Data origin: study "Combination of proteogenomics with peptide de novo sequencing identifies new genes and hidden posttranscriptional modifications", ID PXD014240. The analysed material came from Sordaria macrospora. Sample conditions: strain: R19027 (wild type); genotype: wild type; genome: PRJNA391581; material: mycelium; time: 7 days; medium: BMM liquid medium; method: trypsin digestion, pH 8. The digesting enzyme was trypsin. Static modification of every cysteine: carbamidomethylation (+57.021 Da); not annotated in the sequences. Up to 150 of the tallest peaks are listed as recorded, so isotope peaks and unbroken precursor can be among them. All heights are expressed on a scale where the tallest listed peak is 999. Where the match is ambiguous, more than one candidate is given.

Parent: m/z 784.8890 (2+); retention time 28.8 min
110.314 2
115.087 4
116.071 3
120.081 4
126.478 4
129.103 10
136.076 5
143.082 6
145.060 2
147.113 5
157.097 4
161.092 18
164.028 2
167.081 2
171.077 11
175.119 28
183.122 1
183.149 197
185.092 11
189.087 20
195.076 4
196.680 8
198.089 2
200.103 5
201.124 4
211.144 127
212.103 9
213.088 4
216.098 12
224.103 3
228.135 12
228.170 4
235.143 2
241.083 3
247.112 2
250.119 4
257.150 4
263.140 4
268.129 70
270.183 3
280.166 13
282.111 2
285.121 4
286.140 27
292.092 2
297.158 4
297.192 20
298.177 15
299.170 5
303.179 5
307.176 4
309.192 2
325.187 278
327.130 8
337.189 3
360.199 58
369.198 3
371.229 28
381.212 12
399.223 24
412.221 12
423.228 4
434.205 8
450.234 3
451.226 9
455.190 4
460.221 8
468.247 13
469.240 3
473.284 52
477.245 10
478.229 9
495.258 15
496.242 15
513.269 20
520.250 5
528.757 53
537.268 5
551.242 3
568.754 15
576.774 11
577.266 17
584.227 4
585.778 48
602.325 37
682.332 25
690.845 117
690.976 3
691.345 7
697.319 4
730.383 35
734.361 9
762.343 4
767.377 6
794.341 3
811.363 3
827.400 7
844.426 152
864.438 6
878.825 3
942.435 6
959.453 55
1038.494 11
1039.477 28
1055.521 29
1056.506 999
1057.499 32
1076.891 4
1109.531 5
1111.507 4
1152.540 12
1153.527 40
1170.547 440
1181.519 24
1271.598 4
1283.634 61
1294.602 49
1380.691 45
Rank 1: TSPINPDNQELGQR - 0.99
Elemental formula: C64H105N21O25
Precursor mass error: +2.8 ppm
Bonds covered: 13 of 13
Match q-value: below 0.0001
Neutral mass: 1567.763 Da
Residues the ladder does not order: none
Assigned peaks: 1056.506 y9, 1170.547 y10, 325.187 int(PIN), 183.149 int(PI-CO), 844.426 y7, 211.144 int(PI), 690.845 y12 2+, 268.129 b3-H2O, 1283.634 y11, 360.199 y3, 959.453 y8, 528.757 y9 2+, 473.284 y4, 585.778 y10 2+, 1380.691 y12, 1153.527 y10-NH3, 602.325 y5, 730.383 y6, 175.119 y1, 1039.477 y9-NH3, 371.229 a4, 286.140 b3, 682.332 y12-NH3 2+, 399.223 b4, 513.269 b5, 189.087 b2, 161.092 a2, 577.266 y10-NH3 2+, 496.242 b5-NH3, 495.258 b5-H2O, 298.177 int(SPI), 280.166 int(SPI-H2O), 228.135 int(IN), 412.221 int(SPIN), 381.212 b4-H2O, 1152.540 y10-H2O, 576.774 y10-H2O 2+, 171.077 b2-H2O, 185.092 int(SP), 1038.494 y9-H2O, 734.361 y13 2+, 212.103 int(NP), 327.130 int(NPD), 691.345 y12 2+ 13C, 827.400 y7-NH3, 942.435 y8-NH3, 537.268 int(PINPD), 299.170 int(LGQ), 303.179 y2, 520.250 y9-NH3 2+, 584.227 int(PDNQE), 213.088 int(PD), 157.097 int(SP-CO), 697.319 int(PDNQEL), 455.190 int(PDNQ), 167.081 int(SP-H2O)